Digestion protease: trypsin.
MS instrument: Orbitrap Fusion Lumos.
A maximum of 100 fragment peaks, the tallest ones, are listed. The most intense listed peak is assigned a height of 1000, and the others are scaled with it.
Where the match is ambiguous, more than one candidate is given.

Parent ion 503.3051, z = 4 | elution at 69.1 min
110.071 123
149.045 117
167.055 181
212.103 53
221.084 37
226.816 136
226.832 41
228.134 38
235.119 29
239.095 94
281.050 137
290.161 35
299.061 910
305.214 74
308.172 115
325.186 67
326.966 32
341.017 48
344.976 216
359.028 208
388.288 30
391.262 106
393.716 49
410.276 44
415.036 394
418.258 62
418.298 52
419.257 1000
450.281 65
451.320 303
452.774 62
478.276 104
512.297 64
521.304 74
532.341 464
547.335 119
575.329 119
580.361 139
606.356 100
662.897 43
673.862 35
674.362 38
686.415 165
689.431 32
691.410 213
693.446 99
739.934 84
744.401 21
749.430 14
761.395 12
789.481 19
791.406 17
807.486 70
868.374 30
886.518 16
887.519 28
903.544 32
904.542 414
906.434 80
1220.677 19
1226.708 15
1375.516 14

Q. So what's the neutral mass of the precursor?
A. By the relation M = (m/z − 1.00728) × 4, M is 2009.191 Da.

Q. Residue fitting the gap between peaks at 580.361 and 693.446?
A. The observed gap, 113.085, agrees with the residue mass of leucine or isoleucine (L/I), 113.084.

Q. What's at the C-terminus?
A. Lysine, symbol K.

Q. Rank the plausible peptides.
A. [+304.2071]-NLPGIGLHPNLEK[+304.2071]
Conf.: very strong, 99%

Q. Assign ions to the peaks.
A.
| m/z | ion |
|---|---|
| 451.320 | y1 |
| 580.361 | y2 |
| 693.446 | y3 |
| 807.486 | y4 |
| 904.542 | y5 |
| 452.774 | y5²⁺ |
| 521.304 | y6²⁺ |
| 606.356 | y8²⁺ |
| 662.897 | y9²⁺ |
| 691.410 | y10²⁺ |
| 739.934 | y11²⁺ |
| 419.257 | b1 |
| 532.341 | b2 |
| 686.415 | b4 |
| 789.481 | y4-H2O |
| 887.519 | y5-NH3 |
| 512.297 | y6-H2O²⁺ |
| 391.262 | a1 |
| 212.103 | internal PN |
| 228.134 | internal NL |
| 235.119 | internal HP |
| 308.172 | internal GLH |
| 325.186 | internal PNL |
| 575.329 | internal PGIGLH |
| 110.071 | immonium H |
| 305.214 | intact tag |

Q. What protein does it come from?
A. 3-methyl-2-oxobutanoate dehydrogenase (2-methylpropanoyl-transferring) (Bd0974, Q6MP89), residues 318 to 330.

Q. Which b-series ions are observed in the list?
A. b1, b2 and b4.

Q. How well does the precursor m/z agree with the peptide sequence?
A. Theoretical m/z = 503.3052, thus error = -0.3 ppm.

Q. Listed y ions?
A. y1, y2, y3, y4, y5, y6, y8, y9, y10 and y11.